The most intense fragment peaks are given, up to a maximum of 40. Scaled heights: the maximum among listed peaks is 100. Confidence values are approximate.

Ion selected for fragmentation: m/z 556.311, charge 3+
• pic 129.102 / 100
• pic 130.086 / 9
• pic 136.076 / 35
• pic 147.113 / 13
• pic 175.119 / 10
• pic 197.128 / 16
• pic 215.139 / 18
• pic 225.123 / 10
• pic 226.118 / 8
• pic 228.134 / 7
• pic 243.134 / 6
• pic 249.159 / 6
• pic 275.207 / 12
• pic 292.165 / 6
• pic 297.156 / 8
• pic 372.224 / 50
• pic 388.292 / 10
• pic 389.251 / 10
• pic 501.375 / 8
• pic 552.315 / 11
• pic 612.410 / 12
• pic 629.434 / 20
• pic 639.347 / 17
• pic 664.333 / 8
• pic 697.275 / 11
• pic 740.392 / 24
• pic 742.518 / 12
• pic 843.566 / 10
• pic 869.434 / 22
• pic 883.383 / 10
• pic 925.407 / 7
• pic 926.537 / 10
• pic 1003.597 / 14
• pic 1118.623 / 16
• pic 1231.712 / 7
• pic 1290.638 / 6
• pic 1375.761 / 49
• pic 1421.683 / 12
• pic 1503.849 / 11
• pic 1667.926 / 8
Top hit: YKGSIDC[Carbamidomethyl]TIQILKK
Reliability: 99%
PTMs: carbamidomethylation on C7
Monoisotopic mass: 1665.9124 Da
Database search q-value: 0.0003
Annotation:
129.102  y1-H2O+
130.086  y1-NH3+
136.076  Y immonium
147.113  y1+
197.128  int(TI-H2O)
215.139  int(TI)
275.207  y2+
292.165  b2+
388.292  y3+
501.375  y4+
612.410  y5-NH3+
629.434  y5+
664.333  b6+
742.518  y6+
843.566  y7+
925.407  b8+
1003.597  y8+
1118.623  y9+
1231.712  y10+
1375.761  y12+
1503.849  y13+

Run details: Organism of origin: Nematostella vectensis. The proteins were cleaved with trypsin. For these measurements the instrument was Q Exactive. The software merged each recognised isotope cluster into one peak at charge 1.